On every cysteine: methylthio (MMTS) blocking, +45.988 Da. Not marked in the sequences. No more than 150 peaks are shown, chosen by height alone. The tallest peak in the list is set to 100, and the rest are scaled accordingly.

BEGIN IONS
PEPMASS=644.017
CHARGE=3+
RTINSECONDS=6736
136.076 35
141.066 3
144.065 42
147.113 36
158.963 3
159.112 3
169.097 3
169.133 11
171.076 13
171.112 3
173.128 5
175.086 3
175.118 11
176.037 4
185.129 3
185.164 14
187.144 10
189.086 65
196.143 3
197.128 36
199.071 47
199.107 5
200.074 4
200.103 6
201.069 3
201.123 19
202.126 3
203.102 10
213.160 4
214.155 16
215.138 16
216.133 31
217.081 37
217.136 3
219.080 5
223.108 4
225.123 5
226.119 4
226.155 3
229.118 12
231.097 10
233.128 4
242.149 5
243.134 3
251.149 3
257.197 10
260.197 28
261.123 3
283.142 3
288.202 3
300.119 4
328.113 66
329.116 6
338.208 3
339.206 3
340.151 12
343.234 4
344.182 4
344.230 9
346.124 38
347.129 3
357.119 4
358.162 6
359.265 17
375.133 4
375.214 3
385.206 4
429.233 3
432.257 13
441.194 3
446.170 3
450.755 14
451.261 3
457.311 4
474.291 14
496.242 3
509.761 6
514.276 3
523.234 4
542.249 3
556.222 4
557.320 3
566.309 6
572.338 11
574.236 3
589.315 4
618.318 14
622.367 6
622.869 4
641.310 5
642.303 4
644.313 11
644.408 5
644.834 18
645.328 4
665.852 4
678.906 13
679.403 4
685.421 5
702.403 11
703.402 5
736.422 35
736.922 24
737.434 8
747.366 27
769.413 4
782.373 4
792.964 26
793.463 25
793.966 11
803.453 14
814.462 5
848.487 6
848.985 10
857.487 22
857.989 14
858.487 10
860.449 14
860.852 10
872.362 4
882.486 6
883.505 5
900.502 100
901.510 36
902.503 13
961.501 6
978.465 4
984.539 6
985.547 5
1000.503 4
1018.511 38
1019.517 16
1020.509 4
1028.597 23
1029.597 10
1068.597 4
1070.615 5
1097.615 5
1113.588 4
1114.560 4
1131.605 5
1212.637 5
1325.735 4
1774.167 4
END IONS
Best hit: DTEIDLSKKPTLDDVLK (confident)
Molecular formula: C84H144N20O31; Calculated mass: 1929.0306 Da; Backbone bonds with an ion: 14 of 16; Protein match: Very-long-chain enoyl-CoA reductase (TSC13, Q99190); Observed mass: 1929.029 Da
Peak assignments: 147.113 = y1, 260.197 = y2, 359.265 = y3, 474.291 = y4, 589.315 = y5, 702.403 = y6, 803.453 = y7, 900.502 = y8, 450.755 = y8 2+, 1028.597 = y9, 622.367 = y11 2+, 678.906 = y12 2+, 736.422 = y13 2+, 792.964 = y14 2+, 857.487 = y15 2+, 217.081 = b2, 346.124 = b3, 574.236 = b5, 882.486 = y8-H2O, 848.487 = y15-H2O 2+, 199.071 = b2-H2O, 328.113 = b3-H2O, 441.194 = b4-H2O, 556.222 = b5-H2O, 189.086 = a2, 171.112 = PT-CO internal, 173.128 = LS-CO internal, 185.164 = VL-CO internal, 187.144 = TL-CO internal, 197.128 = TL-H2O internal, 199.107 = PT internal, 201.123 = LS internal, 203.102 = TE-CO internal, 213.160 = VL internal, 215.138 = TL internal, 216.133 = SK internal, 225.123 = EI-H2O internal, 226.155 = KP internal, 229.118 = ID internal, 231.097 = TE internal, 243.134 = EI internal, 257.197 = KK internal, 340.151 = EID-H2O internal, 344.182 = TEI internal, 344.230 = SKK internal, 358.162 = EID internal, 429.233 = IDLS internal, 457.311 = LSKK internal, 542.249 = PTLDD internal, 641.310 = PTLDDV internal, 200.074 = b2-H2O iso1, 202.126 = LS internal iso1, 217.136 = SK internal iso1, 329.116 = b3-H2O iso1, 347.129 = b3 iso1, 451.261 = y8 2+ iso1, 622.869 = y11 2+ iso1, 679.403 = y12 2+ iso1, 703.402 = y6 iso1, 736.922 = y13 2+ iso1, 793.463 = y14 2+ iso1, 793.966 = y14 2+ iso2, 848.985 = y15-H2O 2+ iso1, 857.989 = y15 2+ iso1, 858.487 = y15 2+ iso2, 901.510 = y8 iso1, 1029.597 = y9 iso1

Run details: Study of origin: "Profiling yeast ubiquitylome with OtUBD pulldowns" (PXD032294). The sample originates from Saccharomyces cerevisiae. Cleaved with trypsin. MS/MS acquired on Q Exactive.